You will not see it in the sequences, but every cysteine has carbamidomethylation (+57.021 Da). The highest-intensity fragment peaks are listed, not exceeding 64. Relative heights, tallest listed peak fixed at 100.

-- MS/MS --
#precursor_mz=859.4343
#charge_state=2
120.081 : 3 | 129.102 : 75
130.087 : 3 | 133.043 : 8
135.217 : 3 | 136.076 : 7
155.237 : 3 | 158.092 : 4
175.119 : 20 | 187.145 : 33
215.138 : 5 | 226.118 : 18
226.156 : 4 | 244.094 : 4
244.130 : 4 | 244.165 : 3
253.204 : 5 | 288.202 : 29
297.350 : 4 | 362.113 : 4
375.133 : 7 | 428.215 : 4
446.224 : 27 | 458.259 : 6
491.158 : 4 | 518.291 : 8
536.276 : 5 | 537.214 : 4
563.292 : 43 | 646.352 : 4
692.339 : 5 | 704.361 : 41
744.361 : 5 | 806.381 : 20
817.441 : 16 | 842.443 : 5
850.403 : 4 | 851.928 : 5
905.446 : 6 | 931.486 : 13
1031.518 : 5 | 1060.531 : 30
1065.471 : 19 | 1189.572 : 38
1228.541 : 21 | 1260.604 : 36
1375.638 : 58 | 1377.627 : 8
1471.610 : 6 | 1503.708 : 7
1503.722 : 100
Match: TLKDAEENLGETEIR, high, 99%
Theoretical neutral mass: 1716.8530 Da
Cleavages seen: 12 of 14
Source protein: 26S proteasome non-ATPase regulatory subunit 6 (NEMVEDRAFT_v1g195005, A7SZN8)
Position in protein: 87-101
Precursor neutral mass: 1716.854 Da
Marked peaks:
158.09  y1-NH3+
175.12  y1+
187.15  a2+
215.14  b2+
244.09  EN internal
244.13  KD internal
288.20  y2+
458.26  b4+
518.29  y4+
536.28  b10++
704.36  y6+
817.44  y7+
931.49  y8+
1060.53  y9+
1189.57  y10+
1260.60  y11+
1375.64  y12+
1503.72  y13+

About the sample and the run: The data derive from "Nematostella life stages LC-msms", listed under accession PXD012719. The sample material stems from Nematostella vectensis. Cleavage enzyme: trypsin. Acquired on Q Exactive. Processing: isotope clusters collapsed and converted to charge 1; other peaks left as measured.